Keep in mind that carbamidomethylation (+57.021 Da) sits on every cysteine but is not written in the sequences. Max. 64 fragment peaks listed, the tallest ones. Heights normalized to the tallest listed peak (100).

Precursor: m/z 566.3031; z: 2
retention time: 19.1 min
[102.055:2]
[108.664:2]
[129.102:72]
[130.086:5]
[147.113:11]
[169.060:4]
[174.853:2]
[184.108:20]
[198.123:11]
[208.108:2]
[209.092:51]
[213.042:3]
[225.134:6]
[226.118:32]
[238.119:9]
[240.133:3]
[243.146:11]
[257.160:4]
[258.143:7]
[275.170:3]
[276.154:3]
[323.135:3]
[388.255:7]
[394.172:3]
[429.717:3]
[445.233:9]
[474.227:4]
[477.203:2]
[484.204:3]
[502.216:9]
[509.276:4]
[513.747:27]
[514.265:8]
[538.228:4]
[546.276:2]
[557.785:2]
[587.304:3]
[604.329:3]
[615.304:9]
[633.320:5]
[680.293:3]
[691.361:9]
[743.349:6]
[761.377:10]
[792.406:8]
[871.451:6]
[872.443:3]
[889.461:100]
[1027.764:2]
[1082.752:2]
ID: NKPTSSELQK
Confidence: high
Modifications: none | Monoisotopic mass: 1130.5932 Da | Explained intensity: 62% | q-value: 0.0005 | Precursor neutral mass: 1130.592 Da
Matched peaks: 147.113 [y1] | 275.170 [y2] | 388.255 [y3] | 604.329 [y5] | 691.361 [y6] | 792.406 [y7] | 889.461 [y8] | 445.233 [y8²⁺] | 509.276 [y9²⁺] | 243.146 [b2] | 615.304 [b6] | 129.102 [y1-H2O] | 130.086 [y1-NH3] | 257.160 [y2-H2O] | 258.143 [y2-NH3] | 587.304 [y5-NH3] | 871.451 [y8-H2O] | 872.443 [y8-NH3] | 225.134 [b2-H2O] | 226.118 [b2-NH3] | 557.785 [precursor-NH3²⁺] | 502.216 [internal PTSSE] | 102.055 [immonium E]

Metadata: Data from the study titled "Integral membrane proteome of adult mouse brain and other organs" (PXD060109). Source species: Mus musculus. Experimental condition: genotype: wild type; material: heart; extract: integral membrane fraction (carbonate-extracted); time: adult. Peptides were generated by digestion with trypsin.